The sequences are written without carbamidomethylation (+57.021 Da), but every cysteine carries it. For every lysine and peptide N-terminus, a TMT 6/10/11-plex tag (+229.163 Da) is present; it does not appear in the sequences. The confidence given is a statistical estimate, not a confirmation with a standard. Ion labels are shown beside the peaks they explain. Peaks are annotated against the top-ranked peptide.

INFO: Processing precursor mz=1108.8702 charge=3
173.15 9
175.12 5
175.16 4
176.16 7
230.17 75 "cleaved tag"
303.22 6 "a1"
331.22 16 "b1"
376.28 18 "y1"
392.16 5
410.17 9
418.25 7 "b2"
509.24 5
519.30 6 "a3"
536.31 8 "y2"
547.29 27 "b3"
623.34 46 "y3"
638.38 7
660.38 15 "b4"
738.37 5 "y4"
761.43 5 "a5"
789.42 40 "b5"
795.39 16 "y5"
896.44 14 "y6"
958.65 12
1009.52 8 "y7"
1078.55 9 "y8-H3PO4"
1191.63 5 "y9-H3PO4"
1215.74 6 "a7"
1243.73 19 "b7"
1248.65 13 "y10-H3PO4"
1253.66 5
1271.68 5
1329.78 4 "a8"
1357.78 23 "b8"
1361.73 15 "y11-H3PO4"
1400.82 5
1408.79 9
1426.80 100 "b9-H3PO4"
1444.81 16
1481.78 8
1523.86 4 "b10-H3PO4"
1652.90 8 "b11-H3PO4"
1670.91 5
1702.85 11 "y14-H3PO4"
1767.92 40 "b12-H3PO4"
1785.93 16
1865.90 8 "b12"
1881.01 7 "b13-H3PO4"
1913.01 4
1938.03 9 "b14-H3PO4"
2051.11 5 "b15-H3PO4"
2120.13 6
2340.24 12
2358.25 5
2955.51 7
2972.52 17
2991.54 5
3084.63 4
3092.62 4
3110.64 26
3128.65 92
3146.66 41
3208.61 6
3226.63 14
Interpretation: TSEIEPKNS(+79.97)PEDLGLS(+79.97)LTGDSCK, 0.99
Mods: phosphorylation on S9 and phosphorylation on S16
Calculated mass: 3323.5854 Da
Mass error: +1.0 ppm
Bond coverage: 15 of 22
From protein: TP53-binding protein 1 (TP53BP1, Q12888)
Species: Homo sapiens
Stretches of unproven order: P6-K7, S9-D12, L13-S16

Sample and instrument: This sample is of Homo sapiens origin. Sample conditions: strain: iPSC line with NKX2-1 GFP and SFTPC tdTomato reporters; material: iPSC-derived alveolar epithelial type 2 cells; genotype: doxycycline-inducible KRAS G12D in AAVS1; extract: phosphopeptide enrichment; tmt mix: doxycycline vs vehicle. Proteins were subjected to digestion with trypsin. What were the spectra measured on? Q Exactive HF-X. Peaks come from MaxQuant's processed lists, in which most multiply charged fragments are given as 1+.